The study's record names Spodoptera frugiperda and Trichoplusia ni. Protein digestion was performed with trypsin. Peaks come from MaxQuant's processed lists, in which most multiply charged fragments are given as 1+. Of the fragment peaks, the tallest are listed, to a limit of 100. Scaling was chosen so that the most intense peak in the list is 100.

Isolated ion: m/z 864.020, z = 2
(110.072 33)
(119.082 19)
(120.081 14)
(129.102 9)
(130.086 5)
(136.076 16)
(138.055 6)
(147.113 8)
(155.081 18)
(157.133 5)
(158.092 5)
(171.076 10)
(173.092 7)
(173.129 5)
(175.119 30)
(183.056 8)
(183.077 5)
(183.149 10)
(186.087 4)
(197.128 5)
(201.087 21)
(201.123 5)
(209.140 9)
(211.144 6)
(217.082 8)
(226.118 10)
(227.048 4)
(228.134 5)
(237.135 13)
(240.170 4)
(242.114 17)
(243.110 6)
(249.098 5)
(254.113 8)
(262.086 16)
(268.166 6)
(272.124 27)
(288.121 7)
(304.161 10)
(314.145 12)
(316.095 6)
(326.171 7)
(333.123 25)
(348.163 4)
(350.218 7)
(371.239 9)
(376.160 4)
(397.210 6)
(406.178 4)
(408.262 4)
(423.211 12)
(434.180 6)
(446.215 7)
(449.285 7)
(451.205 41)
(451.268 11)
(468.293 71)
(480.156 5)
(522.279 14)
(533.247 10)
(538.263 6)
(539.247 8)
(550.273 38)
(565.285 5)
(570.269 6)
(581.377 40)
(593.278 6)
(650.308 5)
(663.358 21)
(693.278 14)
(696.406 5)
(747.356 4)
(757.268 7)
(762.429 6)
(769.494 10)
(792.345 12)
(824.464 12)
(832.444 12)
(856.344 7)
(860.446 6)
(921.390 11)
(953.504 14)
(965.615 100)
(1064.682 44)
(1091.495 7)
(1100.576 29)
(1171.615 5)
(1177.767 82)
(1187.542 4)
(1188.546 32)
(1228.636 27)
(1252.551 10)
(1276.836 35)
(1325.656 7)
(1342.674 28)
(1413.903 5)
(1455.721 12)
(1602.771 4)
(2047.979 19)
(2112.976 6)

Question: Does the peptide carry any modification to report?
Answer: No, none.

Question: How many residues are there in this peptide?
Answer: 16 residues long.

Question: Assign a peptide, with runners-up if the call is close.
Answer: NAQHVIVPVPIGTIIR - 99%

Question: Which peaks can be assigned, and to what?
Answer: imm. H (110.072) | a2+ (158.092) | y1+ (175.119) | b2+ (186.087) | int(PIG) (268.166) | b3+ (314.145) | int(HVI) (350.218) | a4+ (423.211) | b4-NH3+ (434.180) | int(HVIV) (449.285) | b4+ (451.205) | a5+ (522.279) | b5-NH3+ (533.247) | b5+ (550.273) | b6+ (663.358) | b7+ (762.429) | y7+ (769.494) | y9+ (965.615) | y10+ (1064.682) | y11+ (1177.767) | y12+ (1276.836) | y13+ (1413.903)

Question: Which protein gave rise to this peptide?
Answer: Mitochondrial ribosome-associated GTPase 2 (LOC118281016, A0A9R0E0G3, Spodoptera frugiperda), residues 122 to 137 (other genes whose proteins hold it: 1).

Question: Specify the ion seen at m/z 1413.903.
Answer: The signal at m/z 1413.903 is annotated y13+: the last 13 residues (HVIVPVPIGTIIR), charge 1+.

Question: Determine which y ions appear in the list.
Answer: y1, y7, y9, y10, y11, y12 and y13.